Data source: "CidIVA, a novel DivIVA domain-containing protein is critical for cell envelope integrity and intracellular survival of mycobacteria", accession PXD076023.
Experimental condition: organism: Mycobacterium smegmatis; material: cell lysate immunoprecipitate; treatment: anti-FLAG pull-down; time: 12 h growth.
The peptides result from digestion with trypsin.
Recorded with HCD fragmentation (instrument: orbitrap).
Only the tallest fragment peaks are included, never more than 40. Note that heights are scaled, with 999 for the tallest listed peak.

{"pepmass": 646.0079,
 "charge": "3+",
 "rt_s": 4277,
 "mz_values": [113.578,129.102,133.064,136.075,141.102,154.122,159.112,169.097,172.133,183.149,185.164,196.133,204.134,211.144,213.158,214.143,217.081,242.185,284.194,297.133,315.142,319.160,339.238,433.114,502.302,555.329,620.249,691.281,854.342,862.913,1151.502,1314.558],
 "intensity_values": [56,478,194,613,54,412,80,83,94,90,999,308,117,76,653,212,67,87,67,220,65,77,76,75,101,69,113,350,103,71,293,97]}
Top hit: LVAPLKYPSLYAGDEDGK
Posterior probability: 90%
Modifications: none; Chemical formula: C89H138N20O28; Share of listed intensity explained: 70%; Backbone bonds with an ion: 9 of 17; Precursor neutral mass: 1935.002 Da
Ion assignments: a(2) = 185.164; b(2) = 213.158; Imm-Y = 136.075; y(1)-18 = 129.102; y(7) = 691.281; y(11) = 1151.502; y(2) = 204.134; y(6) = 620.249; y(8) = 854.342; internal-PLKY = 502.302; y(12) = 1314.558; internal-PL-28 = 183.149; internal-LK = 242.185; internal-AP = 169.097; y(3) = 319.160; internal-PLK = 339.238; internal-PL = 211.144; b(3) = 284.194; internal-AP-28 = 141.102